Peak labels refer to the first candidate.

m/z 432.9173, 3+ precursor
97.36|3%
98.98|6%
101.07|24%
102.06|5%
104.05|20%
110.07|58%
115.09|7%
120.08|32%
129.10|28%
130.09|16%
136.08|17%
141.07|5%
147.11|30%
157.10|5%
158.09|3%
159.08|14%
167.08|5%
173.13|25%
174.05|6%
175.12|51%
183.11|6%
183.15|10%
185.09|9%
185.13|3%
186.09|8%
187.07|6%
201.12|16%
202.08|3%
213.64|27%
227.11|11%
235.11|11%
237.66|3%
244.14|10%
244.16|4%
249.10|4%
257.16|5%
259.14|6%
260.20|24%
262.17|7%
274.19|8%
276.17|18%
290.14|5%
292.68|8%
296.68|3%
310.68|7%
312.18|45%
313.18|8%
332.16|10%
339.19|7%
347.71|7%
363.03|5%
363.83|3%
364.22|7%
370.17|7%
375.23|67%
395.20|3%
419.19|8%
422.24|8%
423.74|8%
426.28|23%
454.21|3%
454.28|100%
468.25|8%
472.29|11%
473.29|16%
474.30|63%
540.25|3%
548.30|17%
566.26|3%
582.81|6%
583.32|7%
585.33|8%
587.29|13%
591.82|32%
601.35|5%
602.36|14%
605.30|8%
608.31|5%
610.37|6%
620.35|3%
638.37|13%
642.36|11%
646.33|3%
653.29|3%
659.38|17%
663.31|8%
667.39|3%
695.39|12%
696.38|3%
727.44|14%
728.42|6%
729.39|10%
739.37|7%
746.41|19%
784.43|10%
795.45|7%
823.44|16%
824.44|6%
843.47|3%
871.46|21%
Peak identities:
- 101.07: imm(Q)
- 158.09: y_1-NH3
- 175.12: y_1
- 227.11: b_2-NH3
- 237.66: y_4 2+
- 244.14: b_2
- 257.16: y_2-NH3
- 274.19: y_2
- 276.17: b_5 2+
- 292.68: y_5-H2O 2+
- 310.68: b_6-H2O 2+
- 339.19: b_7-H2O 2+
- 370.17: int PSGQ
- 375.23: y_3
- 422.24: y_8 2+
- 426.28: a_4
- 454.28: b_4
- 474.30: y_4
- 585.33: y_5-NH3
- 602.36: y_5
- 610.37: a_6
- 620.35: b_6-H2O
- 638.37: b_6
- 642.36: y_6-NH3
- 659.38: y_6
- 667.39: a_7
- 695.39: b_7
- 729.39: y_7-NH3
- 746.41: y_7
- 795.45: a_8
- 823.44: b_8
- 843.47: y_8
Plausible peptides:
#1 SRPIPSGQVTVR: 0.99
Modified residues: none
Molecular formula: C55H97N19O17
Calculated monoisotopic mass: 1295.7310 Da
Precursor error: -0.7 ppm
Intensity explained: 43%
Bonds covered: 9 of 11
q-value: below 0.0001
Observed mass: 1295.730 Da
Order taken from the database: S1-R2, P3-I4

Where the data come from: The sample under study is from Paracoccus denitrificans SD1. Recorded for this sample: material: cells. The protein sample was treated with trypsin for digestion. Fragmentation: HCD; instrument: Orbitrap Exploris 480.